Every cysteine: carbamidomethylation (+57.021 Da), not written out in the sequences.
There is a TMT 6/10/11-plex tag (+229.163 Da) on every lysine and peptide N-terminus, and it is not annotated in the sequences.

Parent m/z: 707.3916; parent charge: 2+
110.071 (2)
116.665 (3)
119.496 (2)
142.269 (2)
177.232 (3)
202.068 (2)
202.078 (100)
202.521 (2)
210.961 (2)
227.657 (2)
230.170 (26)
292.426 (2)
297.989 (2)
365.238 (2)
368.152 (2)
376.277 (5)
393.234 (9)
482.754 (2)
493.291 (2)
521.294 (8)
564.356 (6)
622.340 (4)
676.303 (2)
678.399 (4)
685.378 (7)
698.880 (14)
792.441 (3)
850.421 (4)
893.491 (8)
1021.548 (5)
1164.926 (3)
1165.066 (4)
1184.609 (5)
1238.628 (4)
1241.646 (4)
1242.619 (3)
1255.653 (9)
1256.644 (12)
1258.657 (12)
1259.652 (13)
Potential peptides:
1. YQTNNSTK (0.99)
Calculated monoisotopic mass: 1412.7665 Da
Mass error: +1.5 ppm
Matched intensity: 32%
Backbone bonds with an ion: 6 of 7
Stretches of unproven order: S6-T7
Fragment ions: 230.170: cleaved tag | 365.238: a1 | 376.277: y1 | 393.234: b1 | 521.294: b2 | 564.356: y3 | 622.340: b3 | 678.399: y4 | 698.880: parent-NH3++ | 792.441: y5 | 850.421: b5 | 893.491: y6 | 1021.548: y7

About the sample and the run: Organism(s): Chryseobacterium sp. P567. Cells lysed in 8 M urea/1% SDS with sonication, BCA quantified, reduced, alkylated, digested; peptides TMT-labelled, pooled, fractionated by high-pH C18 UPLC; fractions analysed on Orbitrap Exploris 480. Conditions of this sample: strain: WX1; material: cells; time: 24 h; medium: doxycycline degradation medium. Digested with trypsin. MS/MS on Orbitrap Exploris 480, fragmentation by HCD.